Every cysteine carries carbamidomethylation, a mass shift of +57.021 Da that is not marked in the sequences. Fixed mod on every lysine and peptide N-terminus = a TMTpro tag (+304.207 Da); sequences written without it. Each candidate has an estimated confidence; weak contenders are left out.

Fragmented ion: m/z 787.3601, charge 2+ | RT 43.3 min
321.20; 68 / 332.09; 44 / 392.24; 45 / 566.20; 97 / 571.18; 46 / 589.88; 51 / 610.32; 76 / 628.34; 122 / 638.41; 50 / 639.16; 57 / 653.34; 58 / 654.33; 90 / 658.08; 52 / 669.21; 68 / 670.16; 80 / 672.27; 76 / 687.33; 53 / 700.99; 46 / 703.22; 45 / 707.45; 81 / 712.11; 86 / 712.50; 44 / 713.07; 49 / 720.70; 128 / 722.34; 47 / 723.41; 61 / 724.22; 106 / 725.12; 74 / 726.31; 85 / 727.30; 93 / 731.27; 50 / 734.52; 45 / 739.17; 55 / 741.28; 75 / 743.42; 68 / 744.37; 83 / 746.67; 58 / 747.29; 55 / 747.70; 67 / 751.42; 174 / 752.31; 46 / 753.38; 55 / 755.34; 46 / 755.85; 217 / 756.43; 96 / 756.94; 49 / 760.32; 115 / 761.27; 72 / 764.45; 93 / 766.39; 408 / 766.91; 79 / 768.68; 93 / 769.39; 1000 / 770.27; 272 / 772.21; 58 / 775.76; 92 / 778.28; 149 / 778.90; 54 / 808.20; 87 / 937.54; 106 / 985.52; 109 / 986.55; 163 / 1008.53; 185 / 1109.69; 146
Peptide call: SSSSLGNATSDED (prob. 0.99)
Mods: only the fixed ones; Elemental formula: C55[13C]7H101N15[15N]2O30; Intensity explained: 23%; Bond coverage: 6 of 12; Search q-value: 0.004; From protein: Cell division cycle-associated protein 2 (CDCA2, Q69YH5); Residues: 665-677; Termini: one end was not made by the enzyme; Order not shown by the fragments: A8-T9, S10-D13
Annotated peaks:
751.42 y_7
808.20 y_8
392.24 b_1
653.34 b_4
766.39 b_5
937.54 b_7
1109.69 b_9
566.20 y_5 or b_3
1008.53 b_8 or y_10
778.28 precursor-H2O++
752.31 y_7 isotope

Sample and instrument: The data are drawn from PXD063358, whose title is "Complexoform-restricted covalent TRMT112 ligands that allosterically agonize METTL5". The sample was prepared from Homo sapiens. Experimental condition: strain: Ramos; material: cells; extract: streptavidin enrichment of probe-labelled proteins (protein-directed ABPP); method: TMT multiplex, MS3, Orbitrap; multiplexed conditions: DMSO or competitors FWG-1A, FWG-1B, FWG-2A, FWG-2B (50 µM, 3 h) followed by alkyne probes FWG-3A, FWG-3B, FWG-4A, FWG-4B (10 µM, 1 h); fraction: 02. The protease used was trypsin. Ion dissociation was performed by CID. Fragment masses are of low resolution, good to about 0.5 m/z.